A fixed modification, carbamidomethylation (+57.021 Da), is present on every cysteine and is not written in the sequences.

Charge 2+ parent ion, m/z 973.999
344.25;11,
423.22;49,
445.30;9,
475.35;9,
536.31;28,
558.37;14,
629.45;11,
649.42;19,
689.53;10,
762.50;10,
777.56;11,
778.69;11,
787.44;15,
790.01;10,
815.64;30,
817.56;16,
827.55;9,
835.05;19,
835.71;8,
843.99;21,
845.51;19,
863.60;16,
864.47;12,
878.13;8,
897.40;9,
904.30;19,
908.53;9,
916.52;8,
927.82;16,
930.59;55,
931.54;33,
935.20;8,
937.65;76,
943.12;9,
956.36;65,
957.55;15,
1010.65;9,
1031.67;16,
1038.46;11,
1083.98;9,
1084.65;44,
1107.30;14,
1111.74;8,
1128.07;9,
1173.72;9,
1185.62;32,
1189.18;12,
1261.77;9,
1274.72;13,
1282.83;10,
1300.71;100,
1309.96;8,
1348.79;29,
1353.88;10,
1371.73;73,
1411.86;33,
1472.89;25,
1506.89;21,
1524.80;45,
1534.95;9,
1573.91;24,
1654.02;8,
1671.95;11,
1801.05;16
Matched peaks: 423.22 is y3, 536.31 is y4, 649.42 is y5, 777.56 is y6, 937.65 is y7, 1084.65 is y8, 1185.62 is y9, 1300.71 is y10, 1371.73 is y11, 1472.89 is y12, 1573.91 is y13, 787.44 is y13(2+), 843.99 is y14(2+), 475.35 is b4, 762.50 is b7, 863.60 is b8, 1010.65 is b9, 1411.86 is b12, 1524.80 is b13, 1671.95 is b14, 1801.05 is b15, 558.37 is b5-H2O, 629.45 is b6-H2O, 845.51 is b8-H2O, 1506.89 is b13-H2O, 1654.02 is b14-H2O
Assignment: IFITTADTFCQLLFEK
Certainty: 99%
Alternative assignments: n/a
Modifications: only the fixed ones
Chemical formula: C91H139N19O26S
Calculated monoisotopic mass: 1945.9859 Da
Bond coverage: 14 of 15
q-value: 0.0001
Species: Trypanosoma brucei
Residues whose order the peaks leave open: I1-F2

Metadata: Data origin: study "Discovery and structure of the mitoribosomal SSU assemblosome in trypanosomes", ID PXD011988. The sample was sourced from Trypanosoma brucei brucei TREU927. The sample: strain: TREU927; material: affinity-purified mitoribosomal small subunit assembly intermediate. The proteins were cleaved with trypsin. Instrument | LTQ Orbitrap Elite. The fragment scans are low resolution (about ±0.5 m/z).